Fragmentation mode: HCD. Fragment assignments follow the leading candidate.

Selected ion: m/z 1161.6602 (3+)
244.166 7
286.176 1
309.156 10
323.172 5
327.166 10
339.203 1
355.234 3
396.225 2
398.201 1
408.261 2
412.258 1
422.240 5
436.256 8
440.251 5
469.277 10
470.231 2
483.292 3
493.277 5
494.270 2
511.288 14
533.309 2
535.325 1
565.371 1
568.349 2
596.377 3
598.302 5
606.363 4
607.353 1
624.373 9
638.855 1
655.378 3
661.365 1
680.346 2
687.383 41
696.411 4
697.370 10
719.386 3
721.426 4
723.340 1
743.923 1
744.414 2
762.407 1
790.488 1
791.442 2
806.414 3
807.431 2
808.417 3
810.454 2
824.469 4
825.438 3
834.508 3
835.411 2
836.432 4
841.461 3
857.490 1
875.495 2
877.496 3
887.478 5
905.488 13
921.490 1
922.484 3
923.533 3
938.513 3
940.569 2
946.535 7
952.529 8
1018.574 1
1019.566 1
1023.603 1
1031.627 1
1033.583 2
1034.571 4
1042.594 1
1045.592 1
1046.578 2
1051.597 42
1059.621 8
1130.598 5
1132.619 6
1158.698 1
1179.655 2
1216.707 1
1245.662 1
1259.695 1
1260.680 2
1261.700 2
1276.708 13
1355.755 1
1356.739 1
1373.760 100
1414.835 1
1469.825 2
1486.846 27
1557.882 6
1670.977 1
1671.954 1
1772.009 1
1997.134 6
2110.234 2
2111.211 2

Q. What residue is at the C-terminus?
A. The residue is lysine (K).

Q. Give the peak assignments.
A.
ion	m/z
y2 +PK	244.17
y4 +PQ	469.28
y5 +V	568.35
y6 +S	655.38
y7 +W	841.46
y10 +QPL	1179.66
y11^2+ +P	638.86
y12^2+ +P	687.38
y13^2+ +L	743.92
y14 +A	1557.88
y15 +L	1670.98
y16 +T	1772.01
b3 +LLQ	355.23
b5 +PL	565.37
b6 +M	696.41
b7 +Q	824.47
b8 +Q	952.53
b9 +V	1051.60
b11 +PQ	1276.71
b12 +P	1373.76
b13 +I	1486.85
b18	1997.13
y16-18^2+	877.50
b9-18	1033.58
b9-17	1034.57
b11-17	1259.70
b12-18	1355.76
b12-17	1356.74
b13-17	1469.83
a9	1023.60
TLA internal	286.18
PQT-18 internal	309.16
PQP internal	323.17
PQT internal	327.17
LQP internal	339.20
VPQP internal	422.24
PQPI internal	436.26
IPQT internal	440.25
PQTLA internal	511.29
PQPIP internal	533.31
PLMQQ internal	598.30
PQTLAL internal	624.37
PQPIPQ internal	661.37
PLMQQV internal	697.37
PPQPLW internal	719.39

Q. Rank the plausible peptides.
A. LLQPLMQQVPQPIPQTLALPPQPLWSVPQPK
Chance of being right: 99%

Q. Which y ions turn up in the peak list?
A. y2, y4, y5, y6, y7, y10, y11, y12, y13, y14, y15 and y16.

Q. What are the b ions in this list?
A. b3, b5, b6, b7, b8, b9, b11, b12, b13 and b18.

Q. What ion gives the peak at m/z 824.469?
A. The annotation at m/z 824.469 is b7, which stands for the first 7 residues (LLQPLMQ), charge 1+.

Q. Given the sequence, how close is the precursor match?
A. Error in ppm: +1.8 (calculated m/z 1161.6581).